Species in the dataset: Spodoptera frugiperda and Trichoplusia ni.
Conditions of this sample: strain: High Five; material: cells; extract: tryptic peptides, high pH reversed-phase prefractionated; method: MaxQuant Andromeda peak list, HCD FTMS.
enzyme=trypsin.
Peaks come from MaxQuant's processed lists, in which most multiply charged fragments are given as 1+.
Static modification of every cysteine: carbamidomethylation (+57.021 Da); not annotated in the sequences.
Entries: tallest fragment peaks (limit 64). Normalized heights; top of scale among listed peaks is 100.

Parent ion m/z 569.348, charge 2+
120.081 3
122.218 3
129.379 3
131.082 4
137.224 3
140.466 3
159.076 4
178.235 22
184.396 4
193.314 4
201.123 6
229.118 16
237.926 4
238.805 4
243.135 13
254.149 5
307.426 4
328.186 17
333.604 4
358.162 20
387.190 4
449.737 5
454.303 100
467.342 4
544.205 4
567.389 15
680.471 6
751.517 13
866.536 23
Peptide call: GTLDAIIPPLK
Match confidence: 0.99
Modifications: none; Monoisotopic mass: 1136.6805 Da; Intensity explained: 61%; Bond coverage: 6 of 10; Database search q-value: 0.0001; From protein: Uncharacterized protein LOC113492583 (LOC113492583, A0A7E5VC60); Protein positions: 647-657; Species: Trichoplusia ni; Precursor neutral mass: 1136.681 Da; Stretches of unproven order: G1-T2, P8-K11
Interpreted peaks: y4 454.303 | y5 567.389 | y6 680.471 | y7 751.517 | y8 866.536 | b2 159.076 | b4 387.190 | b3-H2O 254.149 | a2 131.082 | int(LD-CO) 201.123 | int(LD) 229.118